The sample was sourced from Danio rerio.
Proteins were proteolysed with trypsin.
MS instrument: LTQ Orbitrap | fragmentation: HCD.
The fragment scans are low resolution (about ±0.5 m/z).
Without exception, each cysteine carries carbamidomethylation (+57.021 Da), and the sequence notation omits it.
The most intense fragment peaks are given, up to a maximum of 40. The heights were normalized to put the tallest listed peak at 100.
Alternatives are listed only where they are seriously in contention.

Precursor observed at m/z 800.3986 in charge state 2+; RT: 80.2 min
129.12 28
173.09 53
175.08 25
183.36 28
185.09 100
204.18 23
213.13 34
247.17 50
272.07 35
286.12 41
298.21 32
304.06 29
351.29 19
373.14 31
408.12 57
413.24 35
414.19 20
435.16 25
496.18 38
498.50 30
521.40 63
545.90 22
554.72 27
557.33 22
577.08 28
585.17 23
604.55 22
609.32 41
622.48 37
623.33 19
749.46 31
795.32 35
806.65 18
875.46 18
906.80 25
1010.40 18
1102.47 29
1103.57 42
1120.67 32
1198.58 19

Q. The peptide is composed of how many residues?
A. 15 residues in total.

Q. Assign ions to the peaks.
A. 204.18 = y2+ +GK; 351.29 = y3+ +F; 408.12 = y4+ +G; 521.40 = y5+ +I; 622.48 = y6+ +T; 1102.47 = y10+; 213.13 = b2+ +LV; 498.50 = b5+ +GDL; 585.17 = b6+ +S; 129.12 = y1-H2O+; 1198.58 = y11-NH3+; 185.09 = a2+; 557.33 = a6+; 623.33 = y6+ 13C

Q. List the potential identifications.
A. LVGDLSDDYTIGFGK
Assignment confidence: confident
Lower-ranked matches: none

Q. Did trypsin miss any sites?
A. No missed sites.